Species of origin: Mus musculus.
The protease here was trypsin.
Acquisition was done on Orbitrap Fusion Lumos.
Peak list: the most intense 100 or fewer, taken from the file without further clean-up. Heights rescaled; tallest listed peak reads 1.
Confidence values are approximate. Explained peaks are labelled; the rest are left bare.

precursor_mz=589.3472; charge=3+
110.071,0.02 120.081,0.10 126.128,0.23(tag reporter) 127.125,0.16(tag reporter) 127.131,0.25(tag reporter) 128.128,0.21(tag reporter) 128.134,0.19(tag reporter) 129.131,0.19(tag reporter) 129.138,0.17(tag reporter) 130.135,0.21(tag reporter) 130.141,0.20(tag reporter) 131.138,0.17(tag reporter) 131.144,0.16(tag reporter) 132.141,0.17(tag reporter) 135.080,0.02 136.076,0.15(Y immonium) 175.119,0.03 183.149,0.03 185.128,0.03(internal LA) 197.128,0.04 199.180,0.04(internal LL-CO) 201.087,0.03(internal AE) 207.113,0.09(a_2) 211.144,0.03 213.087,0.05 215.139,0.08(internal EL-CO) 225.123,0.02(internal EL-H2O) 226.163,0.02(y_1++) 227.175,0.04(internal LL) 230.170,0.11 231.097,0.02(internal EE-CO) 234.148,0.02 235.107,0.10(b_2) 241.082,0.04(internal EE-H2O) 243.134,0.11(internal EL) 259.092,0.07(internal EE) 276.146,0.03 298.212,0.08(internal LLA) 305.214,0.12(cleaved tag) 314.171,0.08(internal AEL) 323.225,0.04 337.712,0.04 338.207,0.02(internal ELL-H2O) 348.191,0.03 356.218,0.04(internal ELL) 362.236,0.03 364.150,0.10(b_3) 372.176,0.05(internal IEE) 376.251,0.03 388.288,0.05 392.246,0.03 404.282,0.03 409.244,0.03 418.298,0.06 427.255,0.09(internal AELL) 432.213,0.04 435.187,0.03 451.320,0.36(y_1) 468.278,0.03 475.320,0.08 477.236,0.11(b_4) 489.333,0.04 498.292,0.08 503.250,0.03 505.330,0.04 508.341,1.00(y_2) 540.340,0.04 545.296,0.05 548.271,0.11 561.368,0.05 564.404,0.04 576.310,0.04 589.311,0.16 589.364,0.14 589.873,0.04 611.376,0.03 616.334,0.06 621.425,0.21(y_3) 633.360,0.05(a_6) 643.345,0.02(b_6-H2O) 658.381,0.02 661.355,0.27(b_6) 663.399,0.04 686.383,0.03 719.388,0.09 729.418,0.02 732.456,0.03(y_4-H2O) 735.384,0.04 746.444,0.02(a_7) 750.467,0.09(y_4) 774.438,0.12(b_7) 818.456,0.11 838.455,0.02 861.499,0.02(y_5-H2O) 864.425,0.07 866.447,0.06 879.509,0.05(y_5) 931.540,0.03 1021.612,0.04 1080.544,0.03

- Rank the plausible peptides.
  YAELLAIIEELGK[+304.2071]
Chance of being right: 99%

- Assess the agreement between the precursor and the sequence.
  The error is 0.0 ppm, given a calculated m/z of 589.3472.

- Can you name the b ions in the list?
  b2, b3, b4, b6 and b7.

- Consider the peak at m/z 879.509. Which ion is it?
  m/z 879.509: y_5, the last 5 residues (EELGK), charge 1+.

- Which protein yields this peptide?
  Cyclin-dependent kinase 2-associated protein 1 (Cdk2ap1, O35207), residues 62 to 74.